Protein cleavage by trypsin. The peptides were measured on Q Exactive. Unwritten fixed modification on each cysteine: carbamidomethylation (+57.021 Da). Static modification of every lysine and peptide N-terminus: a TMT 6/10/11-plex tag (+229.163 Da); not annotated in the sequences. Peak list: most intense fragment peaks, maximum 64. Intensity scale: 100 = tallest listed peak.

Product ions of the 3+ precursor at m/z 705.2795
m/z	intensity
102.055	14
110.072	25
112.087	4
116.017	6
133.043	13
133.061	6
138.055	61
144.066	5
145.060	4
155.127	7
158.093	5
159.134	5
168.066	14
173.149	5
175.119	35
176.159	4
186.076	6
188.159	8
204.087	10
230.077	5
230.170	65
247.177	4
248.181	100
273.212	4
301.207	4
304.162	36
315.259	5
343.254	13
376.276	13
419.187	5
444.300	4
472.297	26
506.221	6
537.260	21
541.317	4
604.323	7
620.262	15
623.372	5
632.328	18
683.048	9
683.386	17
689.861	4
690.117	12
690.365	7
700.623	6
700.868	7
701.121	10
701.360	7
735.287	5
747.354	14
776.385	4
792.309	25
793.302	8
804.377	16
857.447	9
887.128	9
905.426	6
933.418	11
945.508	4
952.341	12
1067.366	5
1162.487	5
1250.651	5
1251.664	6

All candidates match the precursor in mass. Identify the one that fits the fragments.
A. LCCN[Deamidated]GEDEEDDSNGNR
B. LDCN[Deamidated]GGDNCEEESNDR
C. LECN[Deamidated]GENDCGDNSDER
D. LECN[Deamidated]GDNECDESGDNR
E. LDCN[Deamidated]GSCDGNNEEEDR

Answer: C
Matched ions (b and y): 2 for A, 3 for B, 16 for C, 9 for D and 3 for E.

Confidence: 0.99
Fragment assignments: 175.119 [y(1)] | 304.162 [y(2)] | 419.187 [y(3)] | 506.221 [y(4)] | 620.262 [y(5)] | 735.287 [y(6)] | 792.309 [y(7)] | 952.341 [y(8)] | 1067.366 [y(9)] | 343.254 [b(1)] | 472.297 [b(2)] | 632.328 [b(3)] | 747.354 [b(4)] | 804.377 [b(5)] | 933.418 [b(6)] | 1162.487 [b(8)] | 158.093 [y(1)-NH3] | 315.259 [a(1)] | 444.300 [a(2)] | 776.385 [a(5)] | 905.426 [a(6)] | 102.055 [immonium E] | 112.087 [immonium R-NH3] | 133.043 [immonium C(cam)] | 230.170 [whole tag]